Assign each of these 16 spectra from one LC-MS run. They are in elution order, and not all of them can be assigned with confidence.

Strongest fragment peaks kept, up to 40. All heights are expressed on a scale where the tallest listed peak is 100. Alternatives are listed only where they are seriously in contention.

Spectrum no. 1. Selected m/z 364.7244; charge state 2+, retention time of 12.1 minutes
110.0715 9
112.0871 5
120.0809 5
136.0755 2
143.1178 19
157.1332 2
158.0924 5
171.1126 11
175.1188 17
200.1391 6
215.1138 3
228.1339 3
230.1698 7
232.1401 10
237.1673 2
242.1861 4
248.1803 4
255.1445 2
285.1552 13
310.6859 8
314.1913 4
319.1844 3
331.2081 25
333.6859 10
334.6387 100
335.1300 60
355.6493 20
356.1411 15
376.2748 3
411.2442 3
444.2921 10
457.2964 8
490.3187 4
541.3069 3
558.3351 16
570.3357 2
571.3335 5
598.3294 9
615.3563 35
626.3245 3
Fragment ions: y1 +R (175.1188), y2 +G (232.1401), y3 +V (331.2081), y4 +I (444.2921), y5 +N (558.3351), y6 +G (615.3563), b2 +LG (171.1126), b3 +N (285.1552), y1-NH3 (158.0924), y2-NH3 (215.1138), y5-NH3 (541.3069), y6-NH3 (598.3294), a2 (143.1178), imm R-NH3 (112.0871)
Likeliest peptide: LGNIVGR
Estimated probability: 0.99
Alternative assignments: none
Mods: none; Calculated mass: 727.4341 Da; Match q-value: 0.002; Protein: Phenylacetate--CoA ligase (DQK91_10110, A0A6P1ZHX6); Taxon: Oceanidesulfovibrio marinus; Observed mass: 727.434 Da

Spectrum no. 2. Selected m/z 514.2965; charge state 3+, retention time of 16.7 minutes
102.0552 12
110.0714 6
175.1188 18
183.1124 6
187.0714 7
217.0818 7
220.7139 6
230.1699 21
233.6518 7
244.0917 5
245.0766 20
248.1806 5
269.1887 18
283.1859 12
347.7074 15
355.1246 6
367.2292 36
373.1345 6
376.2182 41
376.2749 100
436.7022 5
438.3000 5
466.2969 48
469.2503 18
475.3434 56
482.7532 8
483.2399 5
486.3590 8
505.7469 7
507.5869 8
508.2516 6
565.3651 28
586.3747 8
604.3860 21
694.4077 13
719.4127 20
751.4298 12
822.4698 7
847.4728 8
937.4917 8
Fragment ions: y1 +K[TMT6plex] (376.2749), y2 +V (475.3434), y3 +E (604.3860), y4 +D (719.4127), y6 +GA (847.4728), b1 +[TMT6plex]-H (367.2292), b2 +V (466.2969), b2²⁺ (233.6518), b3 +V (565.3651), b3²⁺ (283.1859), b4 +E (694.4077), b4²⁺ (347.7074), b5 +G (751.4298), b5²⁺ (376.2182), b6 +A (822.4698), b7 +D (937.4917), b7²⁺ (469.2503), y3-H2O (586.3747), a2 (438.3000), internal EG (187.0714), internal DE-CO (217.0818), internal GAD (244.0917), internal DE (245.0766), internal EGAD (373.1345), imm E (102.0552), imm H (110.0714), intact tag (230.1699)
Likeliest peptide: [TMT6plex]-HVVEGADEVK[TMT6plex]
Estimated probability: 0.99
Alternative assignments: none
Mods: a TMT 6/10/11-plex tag on the N-terminus and a TMT 6/10/11-plex tag on K10; Calculated mass: 1539.8663 Da; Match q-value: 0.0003; Protein: Probable periplasmic serine endoprotease DegP-like (DQK91_06545, A0A6P1ZJX4); Taxon: Oceanidesulfovibrio marinus; Observed mass: 1539.868 Da

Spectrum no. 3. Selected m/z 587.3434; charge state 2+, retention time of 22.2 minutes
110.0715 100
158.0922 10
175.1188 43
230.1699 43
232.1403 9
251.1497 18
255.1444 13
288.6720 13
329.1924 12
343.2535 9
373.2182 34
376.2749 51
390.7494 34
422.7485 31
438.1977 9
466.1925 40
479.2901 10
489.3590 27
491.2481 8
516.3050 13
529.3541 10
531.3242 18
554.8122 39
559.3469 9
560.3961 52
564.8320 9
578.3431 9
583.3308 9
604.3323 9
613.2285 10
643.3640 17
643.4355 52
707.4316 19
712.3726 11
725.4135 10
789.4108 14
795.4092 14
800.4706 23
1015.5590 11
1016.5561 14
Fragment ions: y1 +R (175.1188), y5 (531.3242), b1 +[TMT6plex]-L (343.2535), b4 +QGD (643.3640), y1-NH3 (158.0922), parent-H2O²⁺ (578.3431), intact tag (230.1699)
Likeliest peptide: [TMT6plex]-LQGDITAAR
Estimated probability: 0.50
Alternative assignments: [TMT6plex]-LATNLDAAR (prob. 0.10)
Another sequence also explains some of the peaks.
Observed mass: 1172.672 Da

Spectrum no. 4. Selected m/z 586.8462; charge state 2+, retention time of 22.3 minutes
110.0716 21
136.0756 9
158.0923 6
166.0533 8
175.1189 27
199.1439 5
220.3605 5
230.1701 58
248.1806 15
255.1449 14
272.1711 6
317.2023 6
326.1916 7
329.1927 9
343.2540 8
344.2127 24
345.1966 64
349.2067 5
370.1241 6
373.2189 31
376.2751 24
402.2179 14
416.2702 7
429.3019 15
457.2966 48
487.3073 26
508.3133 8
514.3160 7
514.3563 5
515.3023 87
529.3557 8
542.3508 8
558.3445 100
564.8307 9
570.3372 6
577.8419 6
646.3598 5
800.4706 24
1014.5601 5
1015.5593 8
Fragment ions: y1 +R (175.1189), y2 +P (272.1711), y3 +T (373.2189), b1 +[TMT6plex]-S (317.2023), b2 +V (416.2702), b3 +I (529.3557), b6 +VGN[Deamidated] (800.4706), y1-NH3 (158.0923), y2-NH3 (255.1449), parent-H2O²⁺ (577.8419), intact tag (230.1701)
Likeliest peptide: [TMT6plex]-SVIVGN[Deamidated]TPR
Estimated probability: 0.98
Alternative assignments: none
Mods: a TMT 6/10/11-plex tag on the N-terminus and deamidation on N6; Calculated mass: 1171.6764 Da; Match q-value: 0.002; Protein: Type I-E CRISPR-associated protein Cas7/Cse4/CasC (cas7e, A0ABX6ND85); Taxon: Oceanidesulfovibrio marinus; Observed mass: 1171.678 Da

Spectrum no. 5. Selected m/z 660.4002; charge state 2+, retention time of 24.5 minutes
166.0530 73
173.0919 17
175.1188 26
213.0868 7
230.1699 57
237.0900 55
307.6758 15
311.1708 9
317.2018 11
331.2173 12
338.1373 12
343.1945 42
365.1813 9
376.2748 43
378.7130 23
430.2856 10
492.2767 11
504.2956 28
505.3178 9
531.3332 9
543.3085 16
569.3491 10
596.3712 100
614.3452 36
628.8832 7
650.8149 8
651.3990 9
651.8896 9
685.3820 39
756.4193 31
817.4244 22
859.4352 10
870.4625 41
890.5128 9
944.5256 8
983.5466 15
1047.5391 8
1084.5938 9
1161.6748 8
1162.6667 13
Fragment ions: y1 +K[TMT6plex] (376.2748), y2 +E (505.3178), y6 (890.5128), b1 +[TMT6plex]-S (317.2018), b2 +I (430.2856), b3 +T (531.3332), b7 (944.5256), parent-H2O²⁺ (651.3990), parent-NH3²⁺ (651.8896), intact tag (230.1699)
Likeliest peptide: [TMT6plex]-SITNAVEK[TMT6plex]
Estimated probability: 0.75
Alternative assignments: none
Observed mass: 1318.786 Da

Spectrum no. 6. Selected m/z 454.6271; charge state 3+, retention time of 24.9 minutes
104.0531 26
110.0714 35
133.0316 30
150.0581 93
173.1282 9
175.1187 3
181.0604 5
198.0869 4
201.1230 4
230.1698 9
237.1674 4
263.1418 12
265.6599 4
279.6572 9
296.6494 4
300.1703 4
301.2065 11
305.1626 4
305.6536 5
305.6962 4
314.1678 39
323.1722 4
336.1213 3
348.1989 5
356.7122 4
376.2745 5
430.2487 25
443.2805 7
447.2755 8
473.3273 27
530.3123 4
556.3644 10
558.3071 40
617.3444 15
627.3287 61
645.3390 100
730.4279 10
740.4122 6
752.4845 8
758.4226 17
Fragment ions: y1 +K[TMT6plex] (376.2745), y2 +P (473.3273), y2²⁺ (237.1674), y3²⁺ +H (305.6962), b2 +[TMT6plex]-NV (443.2805), b3 +I (556.3644), b5 +PV (752.4845), imm H (110.0714), intact tag (230.1698)
Likeliest peptide: [TMT6plex]-NVIPVHPK[TMT6plex]
Estimated probability: 0.55
Alternative assignments: none
Observed mass: 1360.859 Da

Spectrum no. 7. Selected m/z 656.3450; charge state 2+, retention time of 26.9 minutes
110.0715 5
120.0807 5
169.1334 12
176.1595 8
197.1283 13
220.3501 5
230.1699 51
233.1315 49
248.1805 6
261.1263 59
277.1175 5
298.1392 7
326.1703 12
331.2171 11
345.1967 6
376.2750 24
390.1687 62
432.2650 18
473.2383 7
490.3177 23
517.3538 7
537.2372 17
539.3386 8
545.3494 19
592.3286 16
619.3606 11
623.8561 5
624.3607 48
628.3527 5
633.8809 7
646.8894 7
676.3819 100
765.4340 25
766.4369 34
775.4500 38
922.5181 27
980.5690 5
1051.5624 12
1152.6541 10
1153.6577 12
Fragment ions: y1 +K[TMT6plex] (376.2750), y2 +N (490.3177), y3 +E (619.3606), y4 +G (676.3819), y5 +V (775.4500), y6 +F (922.5181), y7 +E (1051.5624), b2 +M[Oxidation]L (261.1263), b3 +E (390.1687), b4 +F (537.2372), b2-CH4SO (197.1283), b3-CH4SO (326.1703), b4-CH4SO (473.2383), a2 (233.1315), internal EF (277.1175), imm F (120.0807), intact tag (230.1699)
Likeliest peptide: M[Oxidation]LEFVGENK[TMT6plex]
Estimated probability: 0.99
Alternative assignments: none
Mods: oxidation on M1 and a TMT 6/10/11-plex tag on K9; Calculated mass: 1310.6743 Da; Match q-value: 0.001; Protein: Anti-sigma factor antagonist (DQK91_04905, A0A6P1ZNU3); Taxon: Oceanidesulfovibrio marinus; Observed mass: 1310.675 Da

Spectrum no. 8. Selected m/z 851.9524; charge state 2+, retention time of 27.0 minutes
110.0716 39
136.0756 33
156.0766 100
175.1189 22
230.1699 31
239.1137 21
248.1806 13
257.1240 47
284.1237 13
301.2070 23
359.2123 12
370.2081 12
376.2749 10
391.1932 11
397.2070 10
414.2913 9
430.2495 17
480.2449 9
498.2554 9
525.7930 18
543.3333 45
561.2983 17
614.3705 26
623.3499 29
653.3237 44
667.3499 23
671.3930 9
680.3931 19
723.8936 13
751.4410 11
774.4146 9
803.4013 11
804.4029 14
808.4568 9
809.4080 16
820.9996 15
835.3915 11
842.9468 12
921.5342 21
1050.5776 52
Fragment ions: y1 +H (156.0766), y2 +T (257.1240), y3 +L (370.2081), y6 +PGE (653.3237), b1 +[TMT6plex]-A (301.2070), b2 +L (414.2913), b3 +E (543.3333), b4 +H (680.3931), b6 +AG (808.4568), b7 +I (921.5342), b8 +E (1050.5776), b8²⁺ (525.7930), b11²⁺ +PGE (667.3499), b12²⁺ +L (723.8936), b13²⁺ +T (774.4146), y2-H2O (239.1137), parent-H2O²⁺ (842.9468), internal EPG (284.1237), internal GIEP (397.2070), internal PGELT (498.2554), imm H (110.0716), intact tag (230.1699)
Likeliest peptide: [TMT6plex]-ALEHAGIEPGELTH
Estimated probability: 0.99
Alternative assignments: none
Mods: a TMT 6/10/11-plex tag on the N-terminus; Calculated mass: 1701.8889 Da; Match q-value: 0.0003; Protein: Beta-ketoacyl-[acyl-carrier-protein] synthase III (fabH, A0ABX6NDF6); Taxon: Oceanidesulfovibrio marinus; Observed mass: 1701.890 Da

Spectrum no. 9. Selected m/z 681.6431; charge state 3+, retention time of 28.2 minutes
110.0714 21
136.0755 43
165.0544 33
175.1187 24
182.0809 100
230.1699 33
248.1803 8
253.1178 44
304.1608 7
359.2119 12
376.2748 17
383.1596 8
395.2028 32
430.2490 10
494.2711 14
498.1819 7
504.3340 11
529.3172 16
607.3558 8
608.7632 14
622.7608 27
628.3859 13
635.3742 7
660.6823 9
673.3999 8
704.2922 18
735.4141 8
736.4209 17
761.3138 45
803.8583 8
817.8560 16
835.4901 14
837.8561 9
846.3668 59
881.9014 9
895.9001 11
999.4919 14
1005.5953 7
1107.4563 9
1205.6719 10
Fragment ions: y1 +Y (182.0809), y2 +A (253.1178), b8 (1107.4563), b9²⁺ +H (622.7608), b10²⁺ +Y (704.2922), b11²⁺ +N (761.3138), b12²⁺ +L (817.8560), b13²⁺ +G (846.3668), b14²⁺ +V (895.9001), b13-NH3²⁺ (837.8561), imm H (110.0714), imm Y (136.0755), intact tag (230.1699)
Likeliest peptide: [TMT6plex]-DNSEC[Carbamidomethyl]GNTHYNLGVAY
Estimated probability: 0.99
Alternative assignments: none
Mods: a TMT 6/10/11-plex tag on the N-terminus and carbamidomethylation on C5; Calculated mass: 2041.9003 Da; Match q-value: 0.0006; Protein: Tetratricopeptide repeat protein (DQK91_19610, A0A6P1ZFD9); Taxon: Oceanidesulfovibrio marinus; Observed mass: 2041.907 Da

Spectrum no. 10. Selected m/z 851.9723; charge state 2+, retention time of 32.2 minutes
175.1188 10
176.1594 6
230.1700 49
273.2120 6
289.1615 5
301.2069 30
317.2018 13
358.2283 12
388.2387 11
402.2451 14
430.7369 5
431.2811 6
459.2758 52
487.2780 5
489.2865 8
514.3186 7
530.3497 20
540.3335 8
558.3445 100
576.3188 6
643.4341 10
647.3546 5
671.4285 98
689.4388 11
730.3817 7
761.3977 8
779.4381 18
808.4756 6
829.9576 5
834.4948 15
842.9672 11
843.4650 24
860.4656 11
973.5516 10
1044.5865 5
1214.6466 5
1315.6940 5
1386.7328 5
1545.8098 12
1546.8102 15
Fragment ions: y1 +R (175.1188), y3 +GG (289.1615), y4 +I (402.2451), y7 +AQE (730.3817), y8 +I (843.4650), y12 (1214.6466), y13 +T (1315.6940), y14 +A (1386.7328), b1 +[TMT6plex]-S (317.2018), b2 +A (388.2387), b3 +T (489.2865), b4 +S (576.3188), b5 +A (647.3546), b6 +N (761.3977), b7 +V (860.4656), b8 +I (973.5516), b9 +A (1044.5865), parent-H2O²⁺ (842.9672), intact tag (230.1700)
Likeliest peptide: [TMT6plex]-SATSANVIAQEIGGR
Estimated probability: 0.99
Alternative assignments: none
Mods: a TMT 6/10/11-plex tag on the N-terminus; Calculated mass: 1701.9213 Da; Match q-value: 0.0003; Observed mass: 1701.930 Da

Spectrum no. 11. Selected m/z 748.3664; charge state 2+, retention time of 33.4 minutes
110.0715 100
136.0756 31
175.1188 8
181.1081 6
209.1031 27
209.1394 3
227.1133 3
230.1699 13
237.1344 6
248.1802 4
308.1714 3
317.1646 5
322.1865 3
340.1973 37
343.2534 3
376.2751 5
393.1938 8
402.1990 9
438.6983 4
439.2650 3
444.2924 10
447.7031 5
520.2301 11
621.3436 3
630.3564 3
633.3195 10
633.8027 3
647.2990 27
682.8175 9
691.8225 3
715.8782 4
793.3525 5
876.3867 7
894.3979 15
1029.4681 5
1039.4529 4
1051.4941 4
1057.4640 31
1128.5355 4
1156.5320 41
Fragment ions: y3 +HAL (340.1973), y4 +V (439.2650), b4 (633.3195), b5 +C[Carbamidomethyl] (793.3525), b6 +T (894.3979), b7 +Y (1057.4640), b8 +V (1156.5320), b9²⁺ +H (647.2990), b10²⁺ +A (682.8175), y3-H2O (322.1865), b6-H2O (876.3867), b7-H2O (1039.4529), a7 (1029.4681), a8 (1128.5355), internal HA-CO (181.1081), internal HA (209.1031), internal VH-CO (209.1394), internal VH (237.1344), internal VHA (308.1714), imm H (110.0715), imm Y (136.0756), intact tag (230.1699)
Likeliest peptide: [TMT6plex]-SC[Carbamidomethyl]GVC[Carbamidomethyl]TYVHAL
Estimated probability: 0.99
Alternative assignments: none
Mods: a TMT 6/10/11-plex tag on the N-terminus, carbamidomethylation on C2 and carbamidomethylation on C5; Calculated mass: 1494.7162 Da; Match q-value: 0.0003; Protein: Periplasmic [NiFe] hydrogenase large subunit (DQK91_07035, A0A6P1ZIP9); Taxon: Oceanidesulfovibrio marinus; Observed mass: 1494.718 Da

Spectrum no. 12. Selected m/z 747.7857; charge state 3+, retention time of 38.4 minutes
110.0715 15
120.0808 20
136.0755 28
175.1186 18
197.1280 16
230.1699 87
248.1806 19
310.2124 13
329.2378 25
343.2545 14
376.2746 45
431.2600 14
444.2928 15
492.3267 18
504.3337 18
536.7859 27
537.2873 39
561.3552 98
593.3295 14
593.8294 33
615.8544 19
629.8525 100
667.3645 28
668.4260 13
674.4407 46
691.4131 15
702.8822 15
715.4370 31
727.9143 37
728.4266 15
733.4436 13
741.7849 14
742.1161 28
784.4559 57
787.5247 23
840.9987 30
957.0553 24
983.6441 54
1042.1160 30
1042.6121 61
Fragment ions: y1 +K[TMT6plex] (376.2746), y2 +Q (504.3337), y3 +G (561.3552), y4 +I (674.4407), y5 +L (787.5247), y7 +PV (983.6441), y7²⁺ (492.3267), y15²⁺ (957.0553), b1 +[TMT6plex]-V (329.2378), b9²⁺ (629.8525), b11²⁺ +PV (727.9143), b12²⁺ +L (784.4559), b13²⁺ +I (840.9987), b4-NH3 (668.4260), parent-H2O³⁺ (741.7849), parent-NH3³⁺ (742.1161), internal PV (197.1280), internal PVL (310.2124), imm Y (136.0755), intact tag (230.1699)
Likeliest peptide: [TMT6plex]-VVTRPPSYEPVLIGQK[TMT6plex]
Estimated probability: 0.90
Alternative assignments: none
Mods: a TMT 6/10/11-plex tag on the N-terminus and a TMT 6/10/11-plex tag on K16; Calculated mass: 2240.3298 Da; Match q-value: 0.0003; Observed mass: 2240.335 Da

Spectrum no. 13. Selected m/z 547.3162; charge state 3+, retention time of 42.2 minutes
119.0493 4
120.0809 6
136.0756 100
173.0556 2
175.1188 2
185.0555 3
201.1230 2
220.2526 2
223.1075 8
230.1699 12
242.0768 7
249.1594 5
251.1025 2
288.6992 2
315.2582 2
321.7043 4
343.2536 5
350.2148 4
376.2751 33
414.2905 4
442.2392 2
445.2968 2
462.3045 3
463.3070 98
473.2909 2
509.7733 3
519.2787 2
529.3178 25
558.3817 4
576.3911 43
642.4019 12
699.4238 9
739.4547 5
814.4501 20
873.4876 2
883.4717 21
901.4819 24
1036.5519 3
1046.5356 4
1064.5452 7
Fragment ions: y1 +K[TMT6plex] (376.2751), y2 +S (463.3070), y3 +L (576.3911), y3²⁺ (288.6992), y4 +Y (739.4547), b1 +[TMT6plex]-I (343.2536), b2 +A (414.2905), b3 +D (529.3178), b4 +L (642.4019), b5 +G (699.4238), b6 +D (814.4501), b7 +S (901.4819), b8 +Y (1064.5452), y2-H2O (445.2968), y3-H2O (558.3817), b7-H2O (883.4717), b8-H2O (1046.5356), a1 (315.2582), a7 (873.4876), a8 (1036.5519), internal GD (173.0556), internal LS (201.1230), internal SY-CO (223.1075), internal SY (251.1025), imm Y (136.0756), intact tag (230.1699)
Likeliest peptide: [TMT6plex]-IADLGDSYLSK[TMT6plex]
Estimated probability: 0.99
Alternative assignments: none
Mods: a TMT 6/10/11-plex tag on the N-terminus and a TMT 6/10/11-plex tag on K11; Calculated mass: 1638.9234 Da; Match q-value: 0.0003; Protein: Bacterioferritin (DQK91_16975, A0A6P1ZEG7); Taxon: Oceanidesulfovibrio marinus; Observed mass: 1638.927 Da

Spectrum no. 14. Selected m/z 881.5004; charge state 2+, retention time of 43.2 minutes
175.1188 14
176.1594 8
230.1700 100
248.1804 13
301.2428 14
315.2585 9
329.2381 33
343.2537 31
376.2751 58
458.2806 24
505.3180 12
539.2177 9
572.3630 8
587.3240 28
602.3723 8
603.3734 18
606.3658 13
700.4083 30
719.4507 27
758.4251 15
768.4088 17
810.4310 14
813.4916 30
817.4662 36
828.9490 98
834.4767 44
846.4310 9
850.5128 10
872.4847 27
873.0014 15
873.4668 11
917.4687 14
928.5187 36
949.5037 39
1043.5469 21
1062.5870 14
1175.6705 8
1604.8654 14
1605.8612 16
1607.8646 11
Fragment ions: y1 +K[TMT6plex] (376.2751), y2 +E (505.3180), y3 +T (606.3658), y4 +I (719.4507), y5 +D (834.4767), y6 +N[Deamidated] (949.5037), y7 +L (1062.5870), y8 +L (1175.6705), b1 +[TMT6plex]-V (329.2381), b2 +E (458.2806), b3 +E (587.3240), b4 +L (700.4083), b5 +L (813.4916), b6 +N[Deamidated] (928.5187), b7 +D (1043.5469), a1 (301.2428), parent-H2O²⁺ (872.4847), intact tag (230.1700)
Likeliest peptide: [TMT6plex]-VEELLN[Deamidated]DITEK[TMT6plex]
Estimated probability: 0.99
Alternative assignments: none
Mods: a TMT 6/10/11-plex tag on the N-terminus, deamidation on N6 and a TMT 6/10/11-plex tag on K11; Calculated mass: 1760.9813 Da; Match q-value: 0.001; Protein: Polyhydroxyalkanoate synthesis regulator phasin (DQK91_20565, A0A6P1ZA79); Taxon: Oceanidesulfovibrio marinus; Observed mass: 1760.986 Da

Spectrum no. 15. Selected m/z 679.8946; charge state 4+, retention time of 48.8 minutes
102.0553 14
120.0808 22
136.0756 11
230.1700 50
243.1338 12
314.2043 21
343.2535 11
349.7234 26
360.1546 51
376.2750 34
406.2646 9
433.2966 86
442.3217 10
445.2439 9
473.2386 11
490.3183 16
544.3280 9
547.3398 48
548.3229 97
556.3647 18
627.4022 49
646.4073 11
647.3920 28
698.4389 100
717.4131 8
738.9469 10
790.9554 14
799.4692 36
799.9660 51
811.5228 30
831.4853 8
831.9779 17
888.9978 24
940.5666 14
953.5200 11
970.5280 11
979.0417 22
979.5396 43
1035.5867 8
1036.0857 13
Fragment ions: y1 +K[TMT6plex] (376.2750), y2 +G (433.2966), y3 +N[Deamidated] (548.3229), y4 +V (647.3920), y9²⁺ (738.9469), y11²⁺ +GE (831.9779), y12²⁺ +N (888.9978), y13²⁺ +E (953.5200), b1 +[TMT6plex]-L (343.2535), b2 +V (442.3217), b3 +N (556.3647), b4 +A (627.4022), b5 +A (698.4389), b6 +L (811.5228), b7 +E (940.5666), b11²⁺ (799.4692), b14²⁺ +PFD (979.0417), b15²⁺ +I (1035.5867), b11-NH3²⁺ (790.9554), b14-NH3²⁺ (970.5280), internal LE (243.1338), internal PFD (360.1546), internal PFDI (473.2386), internal GEK[TMT6plex] (544.3280), internal K[TMT6plex]PFD (717.4131), imm E (102.0553), imm F (120.0808), intact tag (230.1700), b11²⁺ M+1 (799.9660), b14²⁺ M+1 (979.5396), b15²⁺ M+1 (1036.0857)
Likeliest peptide: [TMT6plex]-LVNAALENGEK[TMT6plex]PFDIVN[Deamidated]GK[TMT6plex]
Estimated probability: 0.95
Alternative assignments: none
Mods: a TMT 6/10/11-plex tag on the N-terminus, a TMT 6/10/11-plex tag on K11, deamidation on N17 and a TMT 6/10/11-plex tag on K19; Calculated mass: 2715.5416 Da; Observed mass: 2715.549 Da

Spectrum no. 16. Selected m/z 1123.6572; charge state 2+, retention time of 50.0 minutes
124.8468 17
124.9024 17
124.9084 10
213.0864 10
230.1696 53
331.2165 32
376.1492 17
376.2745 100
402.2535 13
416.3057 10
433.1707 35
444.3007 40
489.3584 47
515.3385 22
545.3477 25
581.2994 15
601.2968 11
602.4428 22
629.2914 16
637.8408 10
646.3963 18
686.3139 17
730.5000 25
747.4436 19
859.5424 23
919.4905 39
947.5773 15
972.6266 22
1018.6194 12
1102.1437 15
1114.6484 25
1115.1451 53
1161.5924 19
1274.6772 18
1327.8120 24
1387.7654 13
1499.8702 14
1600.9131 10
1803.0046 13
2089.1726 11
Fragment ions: y1 +K[TMT6plex] (376.2745), y2 +I (489.3584), y3 +I (602.4428), y4 +Q (730.5000), y5 +E (859.5424), y6 +I (972.6266), y9 +NQI (1327.8120), y11 +GD (1499.8702), y12 +T (1600.9131), y14 +TT (1803.0046), b1 +[TMT6plex]-T (331.2165), b2 +I (444.3007), b3 +T (545.3477), b4 +T (646.3963), b5 +T (747.4436), b7 +GD (919.4905), b9 +NQ (1161.5924), b10 +I (1274.6772), b11 +I (1387.7654), a2 (416.3057), parent-H2O²⁺ (1114.6484), parent-NH3²⁺ (1115.1451), intact tag (230.1696)
Likeliest peptide: [TMT6plex]-TITTTGDNQIIEQIIK[TMT6plex]
Estimated probability: 0.99
Alternative assignments: none
Mods: a TMT 6/10/11-plex tag on the N-terminus and a TMT 6/10/11-plex tag on K16; Calculated mass: 2245.2935 Da; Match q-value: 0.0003; Protein: Acetolactate synthase small subunit (ilvN, A0A6M4X4Z3); Taxon: Oceanidesulfovibrio marinus; Observed mass: 2245.300 Da

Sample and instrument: Sample species: Oceanidesulfovibrio marinus. Recorded for this sample: run type: fraction series; strain: CS1; material: cells. Protein digestion was performed with trypsin. Spectra were recorded on Q Exactive Plus using HCD fragmentation.